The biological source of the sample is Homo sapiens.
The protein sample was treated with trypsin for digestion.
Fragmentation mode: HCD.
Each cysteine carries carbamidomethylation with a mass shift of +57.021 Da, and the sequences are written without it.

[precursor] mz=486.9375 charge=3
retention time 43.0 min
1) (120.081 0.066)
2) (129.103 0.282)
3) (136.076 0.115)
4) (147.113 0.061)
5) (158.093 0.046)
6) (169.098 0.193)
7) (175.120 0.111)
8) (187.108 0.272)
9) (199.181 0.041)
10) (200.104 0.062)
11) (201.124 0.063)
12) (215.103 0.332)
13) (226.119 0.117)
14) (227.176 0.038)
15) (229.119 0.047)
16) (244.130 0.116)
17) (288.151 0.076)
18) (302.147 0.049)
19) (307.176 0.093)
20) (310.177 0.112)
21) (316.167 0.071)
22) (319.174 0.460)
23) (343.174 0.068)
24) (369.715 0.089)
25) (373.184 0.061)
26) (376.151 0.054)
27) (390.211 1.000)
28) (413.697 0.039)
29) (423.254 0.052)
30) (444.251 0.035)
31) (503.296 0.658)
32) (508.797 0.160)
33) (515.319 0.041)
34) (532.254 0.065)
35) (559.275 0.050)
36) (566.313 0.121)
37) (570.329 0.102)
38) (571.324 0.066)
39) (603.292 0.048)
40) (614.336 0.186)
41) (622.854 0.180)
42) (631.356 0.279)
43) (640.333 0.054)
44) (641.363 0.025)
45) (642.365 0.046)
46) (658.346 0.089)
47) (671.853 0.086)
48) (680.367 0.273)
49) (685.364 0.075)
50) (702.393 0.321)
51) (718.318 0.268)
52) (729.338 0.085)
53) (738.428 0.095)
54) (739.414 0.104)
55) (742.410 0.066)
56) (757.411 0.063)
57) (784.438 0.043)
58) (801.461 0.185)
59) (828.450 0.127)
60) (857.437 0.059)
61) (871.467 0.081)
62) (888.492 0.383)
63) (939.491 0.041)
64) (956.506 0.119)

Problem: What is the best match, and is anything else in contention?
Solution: VDLDKSVAQLAGSR, 99%

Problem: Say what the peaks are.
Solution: 175.120 (y1) | 319.174 (y3) | 390.211 (y4) | 503.296 (y5) | 631.356 (y6) | 702.393 (y7) | 801.461 (y8) | 888.492 (y9) | 508.797 (y10^2) | 566.313 (y11^2) | 622.854 (y12^2) | 680.367 (y13^2) | 215.103 (b2) | 658.346 (b6) | 757.411 (b7) | 828.450 (b8) | 956.506 (b9) | 158.093 (y1-17) | 302.147 (y3-17) | 373.184 (y4-17) | 307.176 (y6-18^2) | 685.364 (y7-17) | 784.438 (y8-17) | 871.467 (y9-17) | 671.853 (y13-17^2) | 310.177 (b3-18) | 640.333 (b6-18) | 187.108 (a2) | 200.104 (internal AQ) | 201.124 (internal DL-28) | 229.119 (internal DL) | 244.130 (internal DK)

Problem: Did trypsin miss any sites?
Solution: Number missed: 1, directly after K5.

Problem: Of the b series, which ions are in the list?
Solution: b2, b6, b7, b8 and b9.

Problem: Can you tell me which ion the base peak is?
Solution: The annotation at m/z 390.211 is y4, which stands for the last 4 residues (AGSR), charge 1+.